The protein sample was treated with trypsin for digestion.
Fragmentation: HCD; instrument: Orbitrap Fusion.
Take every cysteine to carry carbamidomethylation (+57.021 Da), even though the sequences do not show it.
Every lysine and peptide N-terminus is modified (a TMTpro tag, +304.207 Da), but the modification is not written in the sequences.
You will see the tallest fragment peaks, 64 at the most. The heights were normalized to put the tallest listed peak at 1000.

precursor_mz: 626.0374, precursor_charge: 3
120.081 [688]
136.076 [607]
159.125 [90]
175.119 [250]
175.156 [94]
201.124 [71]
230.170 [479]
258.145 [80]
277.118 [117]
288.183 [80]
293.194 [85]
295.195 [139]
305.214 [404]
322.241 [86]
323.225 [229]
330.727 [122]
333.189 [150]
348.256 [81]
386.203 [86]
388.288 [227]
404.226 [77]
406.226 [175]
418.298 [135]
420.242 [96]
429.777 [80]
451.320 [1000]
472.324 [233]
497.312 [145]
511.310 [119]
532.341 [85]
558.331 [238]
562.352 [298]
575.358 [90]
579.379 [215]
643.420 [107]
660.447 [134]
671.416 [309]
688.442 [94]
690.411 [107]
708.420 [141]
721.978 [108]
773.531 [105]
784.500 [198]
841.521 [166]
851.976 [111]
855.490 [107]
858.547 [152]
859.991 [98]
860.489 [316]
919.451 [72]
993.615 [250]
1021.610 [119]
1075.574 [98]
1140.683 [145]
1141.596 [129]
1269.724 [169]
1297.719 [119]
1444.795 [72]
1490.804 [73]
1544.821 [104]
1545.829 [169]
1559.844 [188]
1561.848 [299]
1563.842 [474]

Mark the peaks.
451.320 y(1), 579.379 y(2), 708.420 y(3), 855.490 y(4), 1075.574 y(6), 575.358 b(2), 288.183 b(2)++, 688.442 b(3), 858.547 b(5), 429.777 b(5)++, 1021.610 b(6), 511.310 b(6)++, 1297.719 b(8), 562.352 y(2)-NH3, 690.411 y(3)-H2O, 558.331 b(2)-NH3, 671.416 b(3)-NH3, 784.500 b(4)-NH3, 841.521 b(5)-NH3, 660.447 a(3), 993.615 a(6), 1269.724 a(8), 277.118 int(FE), 120.081 imm. F, 136.076 imm. Y, 305.214 whole tag

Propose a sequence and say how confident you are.
RNIIGYFEQK
ID confidence: very high
Other contenders: none close

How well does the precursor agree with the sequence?
Referenced to the computed m/z of 626.0361, the error is +2.1 ppm.

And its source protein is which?
Endoplasmic reticulum resident protein 44 (Erp44, A6KJF6), residues 161 to 170.